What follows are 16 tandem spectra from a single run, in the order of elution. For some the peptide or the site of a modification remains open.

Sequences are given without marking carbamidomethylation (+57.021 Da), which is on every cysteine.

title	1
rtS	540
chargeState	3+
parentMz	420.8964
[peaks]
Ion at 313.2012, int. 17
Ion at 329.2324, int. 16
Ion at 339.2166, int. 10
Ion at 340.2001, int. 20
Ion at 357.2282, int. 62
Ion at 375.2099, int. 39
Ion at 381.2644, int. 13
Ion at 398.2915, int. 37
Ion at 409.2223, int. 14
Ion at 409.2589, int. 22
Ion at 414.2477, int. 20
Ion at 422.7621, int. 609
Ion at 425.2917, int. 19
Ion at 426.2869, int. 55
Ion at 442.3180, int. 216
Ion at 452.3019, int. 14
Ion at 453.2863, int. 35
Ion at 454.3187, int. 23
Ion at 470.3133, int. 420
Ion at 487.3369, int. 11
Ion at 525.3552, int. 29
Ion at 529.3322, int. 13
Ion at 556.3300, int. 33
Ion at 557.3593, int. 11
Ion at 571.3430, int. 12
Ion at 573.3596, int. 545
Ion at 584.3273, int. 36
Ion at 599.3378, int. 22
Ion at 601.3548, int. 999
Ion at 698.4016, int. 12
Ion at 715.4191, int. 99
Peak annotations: 409.2223 b4
Ranked matches: {"HATVVDSFEKK": "60%"}

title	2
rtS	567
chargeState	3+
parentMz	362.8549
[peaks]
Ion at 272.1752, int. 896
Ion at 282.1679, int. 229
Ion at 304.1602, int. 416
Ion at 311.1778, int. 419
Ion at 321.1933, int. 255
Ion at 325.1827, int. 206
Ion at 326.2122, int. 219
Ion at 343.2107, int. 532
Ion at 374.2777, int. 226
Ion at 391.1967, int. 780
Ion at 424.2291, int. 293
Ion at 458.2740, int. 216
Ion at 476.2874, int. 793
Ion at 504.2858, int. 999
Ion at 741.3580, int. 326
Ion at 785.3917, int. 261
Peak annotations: 304.1602 y2 | 391.1967 y3 | 504.2858 y4 | 785.3917 y7
Ranked matches: {"MGIGSHISER": "90%"}
Calculated mass: 1085.5288 Da | Matched intensity: 35% | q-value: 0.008 | Residues the ladder does not order: M1-I3, G4-H6, E9-R10

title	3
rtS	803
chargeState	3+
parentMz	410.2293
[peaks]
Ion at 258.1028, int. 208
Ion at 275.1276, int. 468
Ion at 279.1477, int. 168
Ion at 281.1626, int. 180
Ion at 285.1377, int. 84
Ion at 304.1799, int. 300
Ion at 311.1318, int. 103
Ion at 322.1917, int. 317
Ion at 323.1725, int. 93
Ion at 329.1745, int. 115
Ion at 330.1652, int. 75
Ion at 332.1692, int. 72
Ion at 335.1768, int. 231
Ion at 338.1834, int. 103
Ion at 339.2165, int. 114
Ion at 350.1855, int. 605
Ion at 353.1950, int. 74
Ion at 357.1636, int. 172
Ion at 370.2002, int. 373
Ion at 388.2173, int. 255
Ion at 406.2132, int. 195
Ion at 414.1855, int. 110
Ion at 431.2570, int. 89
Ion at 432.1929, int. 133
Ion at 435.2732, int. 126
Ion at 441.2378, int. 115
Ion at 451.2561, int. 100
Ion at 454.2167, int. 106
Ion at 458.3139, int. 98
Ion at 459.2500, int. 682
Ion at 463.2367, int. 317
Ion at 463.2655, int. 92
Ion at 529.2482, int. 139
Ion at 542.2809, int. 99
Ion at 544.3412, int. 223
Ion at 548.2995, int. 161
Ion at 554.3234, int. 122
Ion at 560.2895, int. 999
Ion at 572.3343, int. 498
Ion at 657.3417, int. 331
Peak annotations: 275.1276 b2 | 281.1626 y9^3+ | 322.1917 int HIA | 323.1725 int PPGA | 329.1745 y7^2+ | 335.1768 y3 | 357.1636 int PGAM | 370.2002 b3-H2O | 406.2132 y4 | 414.1855 int PGAMG | 431.2570 a4 | 435.2732 int HIAL | 441.2378 b4-H2O | 454.2167 int PPGAM | 459.2500 b4 | 463.2367 y5 | 544.3412 a5 | 554.3234 b5-H2O | 560.2895 y6 | 572.3343 b5 | 657.3417 y7
Ranked matches: {"HHIALPPGAMGK": "99%"}
Calculated mass: 1227.6546 Da | Matched intensity: 66% | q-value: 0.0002 | Protein: V-type proton ATPase catalytic subunit A (Q40002) | Location: 123-134 | Protein's organism: Hordeum vulgare | Residues the ladder does not order: M10-K12

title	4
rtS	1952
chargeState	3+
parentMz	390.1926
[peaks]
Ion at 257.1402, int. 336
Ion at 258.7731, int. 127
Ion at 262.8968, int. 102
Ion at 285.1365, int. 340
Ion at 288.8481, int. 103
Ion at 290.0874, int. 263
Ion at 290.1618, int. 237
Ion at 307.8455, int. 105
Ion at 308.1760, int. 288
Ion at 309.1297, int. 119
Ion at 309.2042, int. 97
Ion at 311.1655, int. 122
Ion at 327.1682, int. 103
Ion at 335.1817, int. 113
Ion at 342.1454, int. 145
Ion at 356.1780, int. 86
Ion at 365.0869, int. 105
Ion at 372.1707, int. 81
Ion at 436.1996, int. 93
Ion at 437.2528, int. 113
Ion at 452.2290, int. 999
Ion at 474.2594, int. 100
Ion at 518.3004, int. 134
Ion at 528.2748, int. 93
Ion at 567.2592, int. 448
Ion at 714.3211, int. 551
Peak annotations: 452.2290 y4 | 567.2592 y5 | 714.3211 y6
Ranked matches: {"FAVHFDGYGR": "90%"}
Calculated mass: 1167.5461 Da | Matched intensity: 37% | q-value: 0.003 | Protein: RRM domain-containing protein (LOC123424545, A0A8I7B4Q0) | Location: 108-117 | Protein's organism: Hordeum vulgare | Residues the ladder does not order: F1-H4, G7-R10

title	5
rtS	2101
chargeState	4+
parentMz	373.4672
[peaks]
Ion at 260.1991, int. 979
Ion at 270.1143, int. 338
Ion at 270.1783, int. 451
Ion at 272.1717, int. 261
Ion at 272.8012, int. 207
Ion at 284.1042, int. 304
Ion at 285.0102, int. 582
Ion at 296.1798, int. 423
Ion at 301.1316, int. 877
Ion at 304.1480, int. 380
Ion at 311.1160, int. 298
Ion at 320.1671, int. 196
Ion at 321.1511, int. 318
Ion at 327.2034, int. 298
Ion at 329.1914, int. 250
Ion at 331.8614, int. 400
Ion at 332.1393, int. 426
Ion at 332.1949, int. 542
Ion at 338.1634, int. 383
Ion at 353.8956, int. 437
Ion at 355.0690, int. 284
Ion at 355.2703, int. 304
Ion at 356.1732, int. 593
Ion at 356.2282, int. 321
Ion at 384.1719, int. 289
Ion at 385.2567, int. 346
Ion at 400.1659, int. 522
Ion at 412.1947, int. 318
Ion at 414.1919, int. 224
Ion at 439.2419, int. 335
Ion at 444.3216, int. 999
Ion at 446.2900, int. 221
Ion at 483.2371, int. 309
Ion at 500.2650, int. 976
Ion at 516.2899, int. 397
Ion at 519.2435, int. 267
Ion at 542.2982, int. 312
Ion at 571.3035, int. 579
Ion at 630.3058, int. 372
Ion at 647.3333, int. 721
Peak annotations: 260.1991 y2 | 332.1949 int AFL | 355.2703 y3-H2O | 356.1732 int HAF | 412.1947 b3-NH3 | 444.3216 y4 | 483.2371 b4-NH3 | 500.2650 b4 | 630.3058 b5-NH3 | 647.3333 b5
Ranked matches: {"KYHAFLASEAIIK": "90%"}
Calculated mass: 1489.8293 Da | Matched intensity: 36% | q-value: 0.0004 | Residues the ladder does not order: K1-A4, L6-E9, A10-I11, I12-K13

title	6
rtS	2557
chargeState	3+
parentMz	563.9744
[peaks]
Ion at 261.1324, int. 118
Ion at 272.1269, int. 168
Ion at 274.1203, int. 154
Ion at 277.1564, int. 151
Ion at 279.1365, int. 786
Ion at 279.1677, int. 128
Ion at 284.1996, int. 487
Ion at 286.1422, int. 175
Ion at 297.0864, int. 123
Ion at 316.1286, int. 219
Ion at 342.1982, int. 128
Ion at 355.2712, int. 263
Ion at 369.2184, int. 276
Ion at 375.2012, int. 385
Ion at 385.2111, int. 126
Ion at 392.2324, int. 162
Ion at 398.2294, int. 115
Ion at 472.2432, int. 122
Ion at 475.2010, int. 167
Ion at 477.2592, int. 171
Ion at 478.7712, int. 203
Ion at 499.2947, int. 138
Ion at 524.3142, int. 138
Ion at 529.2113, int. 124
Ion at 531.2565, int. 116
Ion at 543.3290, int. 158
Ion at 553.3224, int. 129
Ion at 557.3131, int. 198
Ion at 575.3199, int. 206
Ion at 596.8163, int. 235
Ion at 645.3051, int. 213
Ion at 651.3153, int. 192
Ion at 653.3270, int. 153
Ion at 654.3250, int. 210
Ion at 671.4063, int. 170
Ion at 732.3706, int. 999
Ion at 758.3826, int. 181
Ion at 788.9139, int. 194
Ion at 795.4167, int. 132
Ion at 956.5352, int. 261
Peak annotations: 272.1269 int GVD | 284.1996 b3 | 375.2012 y3 | 385.2111 int IGVD | 596.8163 y10^2+ | 651.3153 y5 | 654.3250 y11^2+ | 732.3706 y13^2+ | 788.9139 y14^2+
Ranked matches: {"IIGVDLNASRFEEAR": "99%"}
Calculated mass: 1688.8846 Da | Matched intensity: 34% | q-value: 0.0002 | Residues the ladder does not order: L6-R10, F11-E12, E13-R15

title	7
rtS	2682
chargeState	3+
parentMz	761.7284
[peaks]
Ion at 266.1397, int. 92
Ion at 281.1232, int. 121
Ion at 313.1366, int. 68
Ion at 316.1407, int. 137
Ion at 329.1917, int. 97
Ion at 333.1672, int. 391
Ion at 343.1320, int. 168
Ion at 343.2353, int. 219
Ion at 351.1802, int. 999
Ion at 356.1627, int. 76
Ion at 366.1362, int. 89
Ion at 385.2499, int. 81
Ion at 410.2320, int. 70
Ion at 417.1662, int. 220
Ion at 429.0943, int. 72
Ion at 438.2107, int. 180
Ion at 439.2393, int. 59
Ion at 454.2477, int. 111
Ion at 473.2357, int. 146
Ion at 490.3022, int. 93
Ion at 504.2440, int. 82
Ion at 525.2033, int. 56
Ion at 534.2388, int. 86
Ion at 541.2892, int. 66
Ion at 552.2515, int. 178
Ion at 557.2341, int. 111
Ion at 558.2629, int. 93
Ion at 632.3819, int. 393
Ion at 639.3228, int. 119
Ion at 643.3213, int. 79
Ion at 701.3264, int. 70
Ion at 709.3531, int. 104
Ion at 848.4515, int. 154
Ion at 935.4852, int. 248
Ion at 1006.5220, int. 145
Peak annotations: 333.1672 b3-H2O | 343.2353 y3 | 351.1802 b3 | 438.2107 b4 | 490.3022 y4 | 534.2388 b5-H2O | 552.2515 b5 | 632.3819 y6 | 639.3228 b12^2+ | 709.3531 b14-H2O^2+ | 848.4515 y8 | 935.4852 y9 | 1006.5220 y10
Ranked matches: {"NVHSNTGIFGIHASTDAAFVPK": "90%"}
Calculated mass: 2282.1444 Da | Matched intensity: 60% | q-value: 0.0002 | Protein: Mitochondrial-processing peptidase subunit alpha (LOC123442902, A0A8I6WPR8) | Location: 372-393 | Protein's organism: Hordeum vulgare | Residues the ladder does not order: N1-H3, T6-H12, T15-D16, V20-K22

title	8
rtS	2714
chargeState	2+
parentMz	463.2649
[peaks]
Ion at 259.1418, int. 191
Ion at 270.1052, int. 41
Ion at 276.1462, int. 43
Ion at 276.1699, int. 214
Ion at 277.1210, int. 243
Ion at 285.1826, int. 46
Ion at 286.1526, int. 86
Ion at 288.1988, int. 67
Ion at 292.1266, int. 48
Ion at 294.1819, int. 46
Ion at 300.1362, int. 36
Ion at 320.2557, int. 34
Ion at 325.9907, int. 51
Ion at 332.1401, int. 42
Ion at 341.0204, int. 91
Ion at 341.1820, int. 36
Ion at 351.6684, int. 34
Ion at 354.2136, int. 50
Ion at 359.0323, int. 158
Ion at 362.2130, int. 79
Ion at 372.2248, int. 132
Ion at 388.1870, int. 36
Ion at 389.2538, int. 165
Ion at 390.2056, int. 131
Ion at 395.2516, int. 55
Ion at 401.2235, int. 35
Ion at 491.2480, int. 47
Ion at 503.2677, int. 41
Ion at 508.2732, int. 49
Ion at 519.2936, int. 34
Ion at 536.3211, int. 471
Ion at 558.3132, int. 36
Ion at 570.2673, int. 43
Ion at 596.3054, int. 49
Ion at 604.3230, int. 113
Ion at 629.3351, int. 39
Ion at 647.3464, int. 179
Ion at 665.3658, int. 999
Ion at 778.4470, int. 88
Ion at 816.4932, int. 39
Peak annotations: 259.1418 y2-NH3 | 276.1699 y2 | 277.1210 int EF | 362.2130 a3 | 372.2248 y3-NH3 | 389.2538 y3 | 390.2056 b3 | 519.2936 y4-NH3 | 536.3211 y4 | 647.3464 y5-H2O | 665.3658 y5 | 778.4470 y6
Ranked matches: {"FIEFLTR": "99%"}
Calculated mass: 924.5069 Da | Matched intensity: 66% | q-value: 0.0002 | Protein: Importin subunit alpha (LOC123426006, A0A8I6WHT4) | Location: 126-132 | Protein's organism: Hordeum vulgare | Residues the ladder does not order: T6-R7

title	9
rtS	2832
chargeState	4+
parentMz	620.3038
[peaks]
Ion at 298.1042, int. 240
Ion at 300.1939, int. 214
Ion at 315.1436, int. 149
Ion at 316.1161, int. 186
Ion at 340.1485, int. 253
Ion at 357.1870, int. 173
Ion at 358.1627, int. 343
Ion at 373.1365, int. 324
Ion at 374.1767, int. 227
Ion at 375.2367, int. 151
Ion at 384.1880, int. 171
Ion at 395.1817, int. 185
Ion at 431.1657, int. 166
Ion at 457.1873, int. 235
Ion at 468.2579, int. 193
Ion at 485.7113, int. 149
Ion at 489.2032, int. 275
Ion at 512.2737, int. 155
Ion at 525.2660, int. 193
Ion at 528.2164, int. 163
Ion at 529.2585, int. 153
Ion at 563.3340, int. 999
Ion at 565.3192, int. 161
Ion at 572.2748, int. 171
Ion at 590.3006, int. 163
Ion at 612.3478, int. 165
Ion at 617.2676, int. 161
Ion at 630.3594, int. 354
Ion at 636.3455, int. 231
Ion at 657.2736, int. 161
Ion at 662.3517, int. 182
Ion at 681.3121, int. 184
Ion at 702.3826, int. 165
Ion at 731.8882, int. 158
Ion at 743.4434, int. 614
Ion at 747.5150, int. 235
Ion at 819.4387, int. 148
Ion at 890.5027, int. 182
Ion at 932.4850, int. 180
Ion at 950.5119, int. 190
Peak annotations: 298.1042 int EDA-H2O | 316.1161 int EDA | 358.1627 int LED | 373.1365 int EDAG | 374.1767 b3 | 457.1873 int GFHD | 468.2579 y7^2+ | 489.2032 b4 | 563.3340 y4 | 590.3006 y9^2+ | 617.2676 b6 | 731.8882 y12^2+
Ranked matches: {"MLEDAGFHDVIAEDRTDQFLR": "90%"}
Calculated mass: 2477.1645 Da | Matched intensity: 38% | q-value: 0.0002 | Protein: phosphoethanolamine N-methyltransferase (LOC123447787, A0A8I6WLS8) | Location: 446-466 | Protein's organism: Hordeum vulgare | Residues the ladder does not order: M1-E3, A5-G6, F7-D9, V10-A12, E13-D14, R15-D17, Q18-R21

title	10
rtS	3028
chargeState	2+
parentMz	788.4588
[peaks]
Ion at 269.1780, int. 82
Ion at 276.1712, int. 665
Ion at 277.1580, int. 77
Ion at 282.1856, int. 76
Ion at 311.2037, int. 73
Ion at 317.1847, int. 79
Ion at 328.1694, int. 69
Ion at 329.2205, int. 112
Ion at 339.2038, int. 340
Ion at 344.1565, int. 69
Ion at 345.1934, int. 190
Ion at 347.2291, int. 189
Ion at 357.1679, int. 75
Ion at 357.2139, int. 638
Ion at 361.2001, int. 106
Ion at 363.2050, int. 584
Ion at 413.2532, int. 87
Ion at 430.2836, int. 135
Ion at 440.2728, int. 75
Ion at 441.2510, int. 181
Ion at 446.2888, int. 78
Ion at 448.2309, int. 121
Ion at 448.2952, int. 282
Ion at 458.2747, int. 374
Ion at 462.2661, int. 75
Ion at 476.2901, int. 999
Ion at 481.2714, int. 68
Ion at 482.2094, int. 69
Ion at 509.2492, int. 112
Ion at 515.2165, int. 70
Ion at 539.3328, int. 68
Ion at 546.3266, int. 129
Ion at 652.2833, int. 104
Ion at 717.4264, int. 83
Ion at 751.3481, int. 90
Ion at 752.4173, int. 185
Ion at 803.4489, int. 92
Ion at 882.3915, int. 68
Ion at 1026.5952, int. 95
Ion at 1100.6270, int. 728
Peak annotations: 276.1712 b2 | 329.2205 y3-H2O | 345.1934 b3-H2O | 347.2291 y3 | 363.2050 b3 | 448.2952 a4 | 458.2747 b4-H2O | 476.2901 b4 | 803.4489 y7 | 1100.6270 y10
Ranked matches: {"FKSIPSIVELDSLK": "90%"}
Calculated mass: 1574.8920 Da | Matched intensity: 54% | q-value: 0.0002 | Protein: UTP--glucose-1-phosphate uridylyltransferase (Q43772) | Location: 414-427 | Protein's organism: Hordeum vulgare | Residues the ladder does not order: F1-K2, P5-I7, V8-D11, S12-K14

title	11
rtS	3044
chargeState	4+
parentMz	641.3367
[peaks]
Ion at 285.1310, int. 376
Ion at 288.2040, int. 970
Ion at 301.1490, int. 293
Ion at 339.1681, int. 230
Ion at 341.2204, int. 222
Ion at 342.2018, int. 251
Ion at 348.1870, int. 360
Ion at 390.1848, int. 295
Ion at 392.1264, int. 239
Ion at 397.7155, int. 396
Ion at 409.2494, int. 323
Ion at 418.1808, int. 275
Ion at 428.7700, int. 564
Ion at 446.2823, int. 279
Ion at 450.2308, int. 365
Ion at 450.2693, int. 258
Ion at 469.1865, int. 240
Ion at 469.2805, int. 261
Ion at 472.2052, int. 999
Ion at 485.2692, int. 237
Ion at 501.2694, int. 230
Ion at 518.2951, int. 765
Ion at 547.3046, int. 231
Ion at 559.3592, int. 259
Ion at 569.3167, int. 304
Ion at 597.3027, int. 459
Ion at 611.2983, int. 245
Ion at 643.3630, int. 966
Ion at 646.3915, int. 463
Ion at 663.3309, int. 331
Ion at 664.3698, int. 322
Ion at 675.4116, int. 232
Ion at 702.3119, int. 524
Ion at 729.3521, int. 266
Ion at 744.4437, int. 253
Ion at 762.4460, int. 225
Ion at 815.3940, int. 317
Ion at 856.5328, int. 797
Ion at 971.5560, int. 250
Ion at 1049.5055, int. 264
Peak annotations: 288.2040 y2 | 392.1264 int SSCG | 418.1808 int SCGL | 428.7700 y7^2+ | 472.2052 int PSATD | 501.2694 y4-NH3 | 518.2951 y4 | 646.3915 y5 | 664.3698 y12^2+ | 856.5328 y7 | 971.5560 y8
Ranked matches: {"VSSCGLFHIAYPSATDPLKTELR": "90%"}
Calculated mass: 2561.2948 Da | Matched intensity: 39% | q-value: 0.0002 | Protein: Phosphatase PP2A regulatory subunit A/Splicing factor 3B subunit 1-like HEAT repeat domain-containing protein (LOC123398603, A0A8I7BEB2) | Location: 143-165 | Protein's organism: Hordeum vulgare | Residues the ladder does not order: V1-Y11, P12-T15, P17-L18, T20-E21, L22-R23

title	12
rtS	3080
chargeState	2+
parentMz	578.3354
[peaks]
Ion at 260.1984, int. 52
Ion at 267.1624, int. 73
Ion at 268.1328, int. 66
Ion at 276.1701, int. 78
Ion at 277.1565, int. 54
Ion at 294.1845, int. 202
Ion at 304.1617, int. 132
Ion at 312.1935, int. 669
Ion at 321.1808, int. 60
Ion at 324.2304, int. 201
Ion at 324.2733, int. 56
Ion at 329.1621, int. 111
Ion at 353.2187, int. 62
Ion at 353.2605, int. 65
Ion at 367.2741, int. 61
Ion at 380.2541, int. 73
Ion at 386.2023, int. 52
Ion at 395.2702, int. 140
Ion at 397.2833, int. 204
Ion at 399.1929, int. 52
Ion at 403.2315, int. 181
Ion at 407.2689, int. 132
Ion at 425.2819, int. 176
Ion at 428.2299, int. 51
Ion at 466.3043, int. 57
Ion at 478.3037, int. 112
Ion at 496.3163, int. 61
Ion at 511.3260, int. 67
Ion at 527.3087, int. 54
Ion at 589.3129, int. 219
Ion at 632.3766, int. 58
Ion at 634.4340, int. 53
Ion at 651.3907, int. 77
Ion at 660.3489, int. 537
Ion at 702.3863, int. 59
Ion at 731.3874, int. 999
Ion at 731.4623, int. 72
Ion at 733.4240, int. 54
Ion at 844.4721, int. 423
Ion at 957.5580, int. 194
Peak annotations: 294.1845 b3-H2O | 304.1617 y2 | 312.1935 b3 | 324.2304 int PLL | 329.1621 int AAW | 386.2023 y3-NH3 | 395.2702 int PLLA | 397.2833 a4 | 403.2315 y3 | 407.2689 b4-H2O | 425.2819 b4 | 428.2299 int AAWV | 466.3043 int PLLAA | 478.3037 b5-H2O | 496.3163 b5 | 589.3129 y4 | 660.3489 y5 | 731.3874 y6 | 844.4721 y7 | 957.5580 y8
Ranked matches: {"TPLLAAWVER": "99%"}
Calculated mass: 1154.6448 Da | Matched intensity: 80% | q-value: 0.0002 | Residues the ladder does not order: T1-P2, E9-R10

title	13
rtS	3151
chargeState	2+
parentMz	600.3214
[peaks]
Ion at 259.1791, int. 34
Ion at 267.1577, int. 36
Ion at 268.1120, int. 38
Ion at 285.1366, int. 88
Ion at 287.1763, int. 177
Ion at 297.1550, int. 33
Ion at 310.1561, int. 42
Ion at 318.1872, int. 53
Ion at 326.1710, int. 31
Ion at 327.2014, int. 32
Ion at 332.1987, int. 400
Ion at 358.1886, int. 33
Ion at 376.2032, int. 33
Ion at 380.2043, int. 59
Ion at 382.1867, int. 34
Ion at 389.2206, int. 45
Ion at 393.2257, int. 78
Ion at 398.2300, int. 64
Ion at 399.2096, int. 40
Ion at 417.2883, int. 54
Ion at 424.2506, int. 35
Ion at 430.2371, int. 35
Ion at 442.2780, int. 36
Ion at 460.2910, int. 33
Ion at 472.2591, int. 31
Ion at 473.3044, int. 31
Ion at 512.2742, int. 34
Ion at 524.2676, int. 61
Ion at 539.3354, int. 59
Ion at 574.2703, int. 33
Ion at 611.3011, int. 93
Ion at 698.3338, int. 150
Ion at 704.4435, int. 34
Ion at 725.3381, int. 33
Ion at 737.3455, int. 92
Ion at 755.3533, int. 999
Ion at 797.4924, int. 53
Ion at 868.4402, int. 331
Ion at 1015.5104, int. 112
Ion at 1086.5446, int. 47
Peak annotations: 332.1987 b3 | 376.2032 y3-NH3 | 389.2206 int AFLG | 393.2257 y3 | 524.2676 y4 | 611.3011 y5 | 698.3338 y6 | 737.3455 y7-H2O | 755.3533 y7 | 868.4402 y8 | 1015.5104 y9 | 1086.5446 y10
Ranked matches: {"IAFLGSSMFAR": "99%"}
Calculated mass: 1198.6169 Da | Matched intensity: 65% | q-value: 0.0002 | Protein: Glycosyltransferase (UGT, D3WYW3) | Location: 144-154 | Protein's organism: Hordeum vulgare | Residues the ladder does not order: F9-R11

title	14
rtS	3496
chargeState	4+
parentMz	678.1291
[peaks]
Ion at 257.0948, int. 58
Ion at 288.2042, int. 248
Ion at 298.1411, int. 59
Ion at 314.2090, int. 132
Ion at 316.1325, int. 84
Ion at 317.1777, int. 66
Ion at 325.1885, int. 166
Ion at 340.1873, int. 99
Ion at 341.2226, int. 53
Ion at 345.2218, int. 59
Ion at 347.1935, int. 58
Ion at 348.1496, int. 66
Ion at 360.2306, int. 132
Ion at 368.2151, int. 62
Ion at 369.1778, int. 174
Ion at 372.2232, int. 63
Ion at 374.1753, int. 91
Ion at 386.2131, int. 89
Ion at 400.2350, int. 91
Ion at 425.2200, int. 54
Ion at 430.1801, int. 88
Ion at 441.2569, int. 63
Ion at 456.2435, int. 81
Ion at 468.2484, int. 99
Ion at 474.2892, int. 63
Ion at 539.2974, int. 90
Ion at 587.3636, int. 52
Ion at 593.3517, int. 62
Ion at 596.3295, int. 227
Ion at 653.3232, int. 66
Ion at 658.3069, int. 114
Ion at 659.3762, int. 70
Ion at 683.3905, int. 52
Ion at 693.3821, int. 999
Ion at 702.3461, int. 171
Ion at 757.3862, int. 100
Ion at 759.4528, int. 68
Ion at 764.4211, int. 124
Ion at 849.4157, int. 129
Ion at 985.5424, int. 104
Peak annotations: 325.1885 b3 | 341.2226 int LNL | 345.2218 y3 | 347.1935 y7^2+ | 369.1778 int PGVD | 456.2435 int NLLD | 468.2484 int PGVDV | 596.3295 y6 | 693.3821 y7 | 764.4211 y8
Ranked matches: {"NLPGVDVANVERLNLLDLAPGGHLGR": "60%"}

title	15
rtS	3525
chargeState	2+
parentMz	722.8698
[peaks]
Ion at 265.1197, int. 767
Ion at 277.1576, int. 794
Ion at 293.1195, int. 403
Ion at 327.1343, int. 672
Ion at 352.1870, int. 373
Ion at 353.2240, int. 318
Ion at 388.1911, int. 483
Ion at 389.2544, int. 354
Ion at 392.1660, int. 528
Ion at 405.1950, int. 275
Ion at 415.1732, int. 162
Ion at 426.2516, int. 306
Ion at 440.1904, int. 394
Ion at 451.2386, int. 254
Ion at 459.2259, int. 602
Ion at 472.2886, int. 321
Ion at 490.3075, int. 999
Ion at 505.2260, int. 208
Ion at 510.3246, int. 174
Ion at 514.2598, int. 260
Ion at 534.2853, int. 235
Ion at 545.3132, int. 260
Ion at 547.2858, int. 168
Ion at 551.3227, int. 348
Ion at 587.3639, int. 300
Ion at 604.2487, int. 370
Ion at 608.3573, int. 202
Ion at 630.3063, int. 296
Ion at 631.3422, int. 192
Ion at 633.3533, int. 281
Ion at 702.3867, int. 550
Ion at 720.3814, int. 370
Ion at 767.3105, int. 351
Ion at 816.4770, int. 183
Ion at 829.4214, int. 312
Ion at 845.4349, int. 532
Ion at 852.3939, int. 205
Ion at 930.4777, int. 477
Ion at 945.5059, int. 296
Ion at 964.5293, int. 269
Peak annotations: 352.1870 y3 | 389.2544 int FKL | 392.1660 int PMY | 472.2886 b4-H2O | 490.3075 b4 | 547.2858 b9^2+ | 587.3639 b5 | 604.2487 int PDPMY | 702.3867 b6 | 767.3105 int PDPMYY | 930.4777 b8
Ranked matches: {"TFKLPDPMYYIG": "90%"}
Calculated mass: 1443.7108 Da | Matched intensity: 32% | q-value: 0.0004 | Residues the ladder does not order: T1-L4, P7-M8, Y10-G12

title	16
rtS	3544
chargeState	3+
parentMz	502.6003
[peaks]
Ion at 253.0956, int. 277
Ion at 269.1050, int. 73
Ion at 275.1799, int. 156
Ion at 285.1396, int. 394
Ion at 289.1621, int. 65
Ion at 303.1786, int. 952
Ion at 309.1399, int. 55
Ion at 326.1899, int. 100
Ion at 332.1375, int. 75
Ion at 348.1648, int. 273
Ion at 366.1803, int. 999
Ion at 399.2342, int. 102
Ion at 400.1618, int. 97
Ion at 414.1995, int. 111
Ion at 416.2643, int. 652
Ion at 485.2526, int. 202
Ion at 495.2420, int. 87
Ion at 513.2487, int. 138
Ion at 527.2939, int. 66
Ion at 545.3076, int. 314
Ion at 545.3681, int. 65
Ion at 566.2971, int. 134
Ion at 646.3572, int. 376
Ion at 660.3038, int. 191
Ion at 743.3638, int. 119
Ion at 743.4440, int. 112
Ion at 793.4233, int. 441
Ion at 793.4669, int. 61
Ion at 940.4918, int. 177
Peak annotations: 253.0956 int DH | 303.1786 y3 | 366.1803 int LDH | 399.2342 y4-NH3 | 400.1618 int DHF | 416.2643 y4 | 513.2487 int LDHF | 527.2939 y5-H2O | 545.3076 y5 | 566.2971 b5 | 646.3572 y6 | 793.4233 y7 | 940.4918 y8
Ranked matches: {"SLLDHFFTELGAR": "99%"}
Calculated mass: 1504.7674 Da | Matched intensity: 69% | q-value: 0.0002 | Protein: Dynamin-related protein 5A (LOC123449719, A0A8I6X6U8) | Location: 554-566 | Protein's organism: Hordeum vulgare | Residues the ladder does not order: S1-H5, G11-R13

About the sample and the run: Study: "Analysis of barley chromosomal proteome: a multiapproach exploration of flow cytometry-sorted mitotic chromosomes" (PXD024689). The biological source of the sample is Hordeum vulgare. The study characterises the proteome of barley mitotic metaphase chromosomes purified by flow cytometric sorting, testing several nuclease-assisted protein extraction and peptide fractionation protocols. Enrichment of chromosomal proteins was assessed against the original root-tip homogenate and the chromosome-depleted fraction. Sample details: strain: Morex. Protein cleavage by trypsin. What were the spectra measured on? maXis.